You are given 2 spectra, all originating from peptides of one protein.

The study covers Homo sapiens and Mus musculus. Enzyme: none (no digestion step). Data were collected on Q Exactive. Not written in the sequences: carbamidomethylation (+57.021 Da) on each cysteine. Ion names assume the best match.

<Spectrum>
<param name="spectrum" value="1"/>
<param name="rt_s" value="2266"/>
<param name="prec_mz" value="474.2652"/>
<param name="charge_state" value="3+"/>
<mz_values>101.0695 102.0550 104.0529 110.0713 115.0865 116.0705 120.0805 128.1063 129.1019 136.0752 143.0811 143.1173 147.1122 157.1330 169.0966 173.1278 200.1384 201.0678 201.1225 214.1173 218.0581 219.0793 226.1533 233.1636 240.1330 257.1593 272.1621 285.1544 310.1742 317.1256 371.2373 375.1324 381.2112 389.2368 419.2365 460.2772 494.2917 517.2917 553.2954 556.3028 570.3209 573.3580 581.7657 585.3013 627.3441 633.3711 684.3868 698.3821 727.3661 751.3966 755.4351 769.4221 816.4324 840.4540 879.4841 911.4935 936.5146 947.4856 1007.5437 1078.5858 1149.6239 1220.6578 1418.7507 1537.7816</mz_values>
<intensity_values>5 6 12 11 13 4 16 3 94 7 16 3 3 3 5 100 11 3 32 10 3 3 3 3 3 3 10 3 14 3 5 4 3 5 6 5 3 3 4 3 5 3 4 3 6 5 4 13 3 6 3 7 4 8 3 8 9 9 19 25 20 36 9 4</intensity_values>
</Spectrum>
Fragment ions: 101.0695 -> Q immonium | 102.0550 -> E immonium | 115.0865 -> AA-CO internal | 136.0752 -> Y immonium | 143.0811 -> AA internal | 173.1278 -> a2 | 200.1384 -> AK internal | 201.1225 -> b2 | 214.1173 -> AAA internal | 257.1593 -> KQ internal | 272.1621 -> b3 | 285.1544 -> AAAA internal | 310.1742 -> y2 | 381.2112 -> y3 | 494.2917 -> y4 | 556.3028 -> b12^2 | 751.3966 -> y6 | 879.4841 -> y7 | 936.5146 -> y8 | 1007.5437 -> y9 | 1078.5858 -> y10 | 1149.6239 -> y11 | 1220.6578 -> y12
Leading candidate: SLAAAAGKQELAKY [very high, 99%]

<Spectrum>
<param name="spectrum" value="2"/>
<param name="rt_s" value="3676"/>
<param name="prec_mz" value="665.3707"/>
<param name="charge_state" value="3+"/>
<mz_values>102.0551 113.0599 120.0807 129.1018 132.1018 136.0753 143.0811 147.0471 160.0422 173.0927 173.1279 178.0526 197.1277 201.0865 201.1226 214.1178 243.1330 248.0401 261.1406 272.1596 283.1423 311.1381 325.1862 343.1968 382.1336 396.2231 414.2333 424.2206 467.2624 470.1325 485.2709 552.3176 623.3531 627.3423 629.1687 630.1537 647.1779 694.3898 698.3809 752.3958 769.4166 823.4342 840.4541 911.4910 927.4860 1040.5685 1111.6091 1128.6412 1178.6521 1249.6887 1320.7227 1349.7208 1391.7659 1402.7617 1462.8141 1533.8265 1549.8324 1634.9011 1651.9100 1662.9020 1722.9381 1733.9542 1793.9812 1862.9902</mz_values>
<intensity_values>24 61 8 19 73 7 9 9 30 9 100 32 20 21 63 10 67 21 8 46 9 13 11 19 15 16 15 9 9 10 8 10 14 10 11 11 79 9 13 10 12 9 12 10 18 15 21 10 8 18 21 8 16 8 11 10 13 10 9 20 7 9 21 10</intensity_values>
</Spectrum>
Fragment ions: 102.0551 -> E immonium | 120.0807 -> F immonium | 132.1018 -> y1 | 136.0753 -> Y immonium | 143.0811 -> AA internal | 173.0927 -> AE-CO internal | 173.1279 -> a2 | 201.0865 -> AE internal | 201.1226 -> b2 | 214.1178 -> AAA internal | 243.1330 -> y2-H2O | 261.1406 -> y2 | 272.1596 -> b3 | 283.1423 -> YF-CO internal | 311.1381 -> YF internal | 325.1862 -> b4-H2O | 343.1968 -> b4 | 396.2231 -> b5-H2O | 414.2333 -> b5 | 424.2206 -> YFL internal | 467.2624 -> b6-H2O | 485.2709 -> b6 | 552.3176 -> KYFL internal | 927.4860 -> b10 | 1040.5685 -> b11 | 1111.6091 -> b12 | 1178.6521 -> y10-H2O | 1402.7617 -> b14 | 1549.8324 -> b15 | 1651.9100 -> y15 | 1662.9020 -> b16 | 1722.9381 -> y16 | 1733.9542 -> b17 | 1793.9812 -> y17 | 1862.9902 -> b18
Leading candidate: SLAAAAGKQELAKYFLAEL [very high, 99%]

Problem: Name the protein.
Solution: Somatostatin (SST, P61278, Homo sapiens).

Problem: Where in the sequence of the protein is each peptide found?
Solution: SLAAAAGKQELAKY (38-51), SLAAAAGKQELAKYFLAEL (38-56).

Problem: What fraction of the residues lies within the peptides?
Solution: Out of 116 residues, 19; that is 16%.